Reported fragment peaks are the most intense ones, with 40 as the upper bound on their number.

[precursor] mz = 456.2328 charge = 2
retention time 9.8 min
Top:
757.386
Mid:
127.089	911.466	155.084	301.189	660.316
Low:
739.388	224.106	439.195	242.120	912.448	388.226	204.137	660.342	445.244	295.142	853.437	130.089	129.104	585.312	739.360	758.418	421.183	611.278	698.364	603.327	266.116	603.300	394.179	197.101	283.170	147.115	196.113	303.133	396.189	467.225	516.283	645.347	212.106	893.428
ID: GPPGSAGSPGK
Conf.: almost certain
Monoisotopic mass: 910.4508 Da; Error: +0.2 ppm; Share of listed intensity explained: 74%; Cleavages seen: 9 of 10; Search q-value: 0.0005; Protein match: Collagen alpha-1(I) chain (Col1a1, P11087); Observed mass: 910.451 Da; Order not shown by the fragments: G1-P2
Peak identities:
147.12,y1
204.14,y2
301.19,y3
388.23,y4
445.24,y5
516.28,y6
603.30,y7
660.34,y8
757.39,y9
155.08,b2
396.19,b5
467.23,b6
611.28,b8
129.10,y1-H2O
130.09,y1-NH3
585.31,y7-H2O
739.36,y9-H2O
127.09,a2
911.47,prec
303.13,int. SAGS

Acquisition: The sample material stems from Mus musculus. Conditions of this sample: strain: C57BL/6J; material: periodontal ligament, distal side (tension); treatment: none (contralateral control molar); time: 14 days. Protease: trypsin. The instrument used was TripleTOF 5600.